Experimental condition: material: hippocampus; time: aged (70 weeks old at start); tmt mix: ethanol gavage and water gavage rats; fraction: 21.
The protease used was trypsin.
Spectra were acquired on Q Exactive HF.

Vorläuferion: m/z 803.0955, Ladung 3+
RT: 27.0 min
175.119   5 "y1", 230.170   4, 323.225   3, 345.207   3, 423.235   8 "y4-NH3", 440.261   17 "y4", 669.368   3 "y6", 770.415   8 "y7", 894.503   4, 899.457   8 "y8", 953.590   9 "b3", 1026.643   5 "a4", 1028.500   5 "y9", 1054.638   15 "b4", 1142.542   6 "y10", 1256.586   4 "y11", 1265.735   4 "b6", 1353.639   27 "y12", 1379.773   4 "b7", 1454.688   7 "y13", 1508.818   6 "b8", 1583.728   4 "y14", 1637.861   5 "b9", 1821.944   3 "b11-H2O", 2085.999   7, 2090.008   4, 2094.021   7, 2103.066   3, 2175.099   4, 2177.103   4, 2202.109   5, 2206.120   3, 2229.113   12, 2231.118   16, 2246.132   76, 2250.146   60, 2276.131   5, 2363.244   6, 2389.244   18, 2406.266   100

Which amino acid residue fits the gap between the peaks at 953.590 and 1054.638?
Observed difference: 101.048. Matching residue: threonine (T). Residue mass: 101.048.

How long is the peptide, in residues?
Length: 16 residues.

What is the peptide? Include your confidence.
1. [TMTpro]-SK[TMTpro]ETPNNEETTQPPAR (confident)

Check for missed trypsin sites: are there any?
Yes, 1: after K2.